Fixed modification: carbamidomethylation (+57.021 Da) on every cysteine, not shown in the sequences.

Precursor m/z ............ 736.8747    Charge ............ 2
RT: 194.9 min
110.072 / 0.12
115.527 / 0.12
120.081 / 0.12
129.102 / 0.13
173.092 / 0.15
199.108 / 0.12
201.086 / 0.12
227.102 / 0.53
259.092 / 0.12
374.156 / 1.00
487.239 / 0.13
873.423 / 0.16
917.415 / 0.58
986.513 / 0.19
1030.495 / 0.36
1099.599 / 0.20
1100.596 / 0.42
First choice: AELGAFHFILPEE [fairly high, 90%]
Modified residues: none; Molecular formula: C70H101N15O20; Calculated mass: 1471.7347 Da; Matched intensity: 65%; Backbone bonds with an ion: 4 of 12; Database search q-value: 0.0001; Protein: ApaG domain-containing protein (THAPSDRAFT_22763, B8C306); Precursor neutral mass: 1471.735 Da; Residues the ladder does not order: A1-E2, L3-F8, P11-E13
Peak assignments: 374.156 -> y3, 227.102 -> int. PE, 1099.599 -> b10, 986.513 -> b9, 873.423 -> b8, 173.092 -> a2, 487.239 -> y4, 120.081 -> imm(F), 110.072 -> imm(H), 201.086 -> b2, 199.108 -> int. PE-28, 259.092 -> y2-18

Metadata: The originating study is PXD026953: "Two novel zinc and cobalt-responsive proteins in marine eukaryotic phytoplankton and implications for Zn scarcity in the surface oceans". The sample: organism: Thalassiosira pseudonana; strain: CCMP1335; material: whole cells; treatment: zinc added (no cobalt); time: log phase; medium: EDTA-buffered trace metal seawater medium. Proteins were subjected to digestion with trypsin. Data were collected on Q Exactive.